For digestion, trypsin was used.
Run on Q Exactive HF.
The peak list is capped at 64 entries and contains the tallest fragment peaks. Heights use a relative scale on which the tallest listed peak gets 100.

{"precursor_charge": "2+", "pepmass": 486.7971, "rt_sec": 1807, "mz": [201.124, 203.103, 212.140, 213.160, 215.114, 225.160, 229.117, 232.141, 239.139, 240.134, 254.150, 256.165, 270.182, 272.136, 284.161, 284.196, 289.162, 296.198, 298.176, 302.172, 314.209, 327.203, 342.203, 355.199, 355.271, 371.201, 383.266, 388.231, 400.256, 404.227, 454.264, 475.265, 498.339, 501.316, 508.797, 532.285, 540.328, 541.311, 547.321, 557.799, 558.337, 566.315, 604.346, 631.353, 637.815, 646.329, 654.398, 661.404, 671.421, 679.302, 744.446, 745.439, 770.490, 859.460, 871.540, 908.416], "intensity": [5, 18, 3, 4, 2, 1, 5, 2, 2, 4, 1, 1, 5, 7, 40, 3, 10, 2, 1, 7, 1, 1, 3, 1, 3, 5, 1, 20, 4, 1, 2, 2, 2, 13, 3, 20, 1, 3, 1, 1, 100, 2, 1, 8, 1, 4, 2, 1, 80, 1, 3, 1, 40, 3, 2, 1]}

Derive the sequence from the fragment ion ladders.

In neutral form, the 2+ precursor at m/z 486.7971 has a mass of 971.580 Da.

y series from the C-terminal end, starting value H2O + H+ (19.018):
y2 232.141: +213.123 = possibly G + R, or N + V (order not shown)
y3 289.162: +57.021 = G
y4 388.231: +99.069 = V
y5 501.316: +113.085 = L/I
y6 558.337: +57.021 = G
y7 671.421: +113.084 = L/I
y8 770.490: +99.069 = V
y9 871.540: +101.050 = T
Whole peptide (MH+) minus the last y ion: 101.05 = T

The b ladder begins at 1.007 (a proton) and is read from the N-terminus:
b2 203.103: +202.096 = possibly A + M, or T + T (order not shown)
b3 302.172: +99.069 = V

Combined: TTVLGLVG<gap 213.123>. These steps give only the mass of each gap. Read L as L or I.

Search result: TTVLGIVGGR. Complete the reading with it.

213.123 Da is GR, whose residues add up to 213.123.
Calculated mass 971.576 Da; observed 971.580 Da.

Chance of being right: 0.99
Peak annotations:
232.141,y2
289.162,y3
388.231,y4
501.316,y5
558.337,y6
671.421,y7
770.490,y8
871.540,y9
203.103,b2
302.172,b3
215.114,y2-NH3
272.136,y3-NH3
371.201,y4-NH3
541.311,y6-NH3
654.398,y7-NH3
284.161,b3-H2O
454.264,b5-H2O
201.124,internal TV
213.160,internal VL
270.182,internal VLG
284.196,internal LGI
296.198,internal TVL-H2O
314.209,internal TVL
327.203,internal GIVG
383.266,internal VLGI